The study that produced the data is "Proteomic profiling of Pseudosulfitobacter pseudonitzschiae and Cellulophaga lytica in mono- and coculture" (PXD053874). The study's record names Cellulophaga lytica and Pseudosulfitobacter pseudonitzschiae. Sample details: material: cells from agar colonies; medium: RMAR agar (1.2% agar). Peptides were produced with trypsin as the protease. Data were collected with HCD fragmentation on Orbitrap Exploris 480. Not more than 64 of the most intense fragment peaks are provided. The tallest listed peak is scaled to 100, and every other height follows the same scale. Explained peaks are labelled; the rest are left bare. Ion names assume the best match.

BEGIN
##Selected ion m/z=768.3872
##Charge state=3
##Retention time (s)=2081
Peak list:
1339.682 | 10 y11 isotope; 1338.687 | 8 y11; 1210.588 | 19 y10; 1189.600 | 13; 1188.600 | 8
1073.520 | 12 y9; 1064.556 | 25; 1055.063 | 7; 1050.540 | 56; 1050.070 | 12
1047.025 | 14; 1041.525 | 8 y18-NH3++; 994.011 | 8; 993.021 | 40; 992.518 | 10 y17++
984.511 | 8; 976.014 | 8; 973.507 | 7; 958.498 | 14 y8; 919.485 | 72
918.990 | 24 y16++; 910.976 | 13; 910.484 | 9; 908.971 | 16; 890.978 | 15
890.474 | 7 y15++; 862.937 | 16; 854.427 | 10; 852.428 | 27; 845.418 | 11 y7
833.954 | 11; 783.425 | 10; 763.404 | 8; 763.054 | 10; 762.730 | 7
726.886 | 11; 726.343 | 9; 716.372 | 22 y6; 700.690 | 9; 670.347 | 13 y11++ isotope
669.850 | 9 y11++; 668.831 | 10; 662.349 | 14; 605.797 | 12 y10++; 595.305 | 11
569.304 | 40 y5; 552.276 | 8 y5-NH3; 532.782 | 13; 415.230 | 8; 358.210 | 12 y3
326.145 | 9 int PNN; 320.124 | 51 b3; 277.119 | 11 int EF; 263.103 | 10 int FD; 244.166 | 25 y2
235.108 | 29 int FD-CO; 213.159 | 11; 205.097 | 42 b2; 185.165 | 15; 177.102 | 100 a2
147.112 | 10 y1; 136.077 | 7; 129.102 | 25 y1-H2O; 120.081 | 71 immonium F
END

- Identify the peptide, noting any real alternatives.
  GFDFGNTLIKHDLEFPNNPK
Match probability: 99%
Close rivals: nothing close

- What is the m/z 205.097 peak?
  The ion at m/z 205.097 is b2, corresponding to the first 2 residues (GF), charge 1+.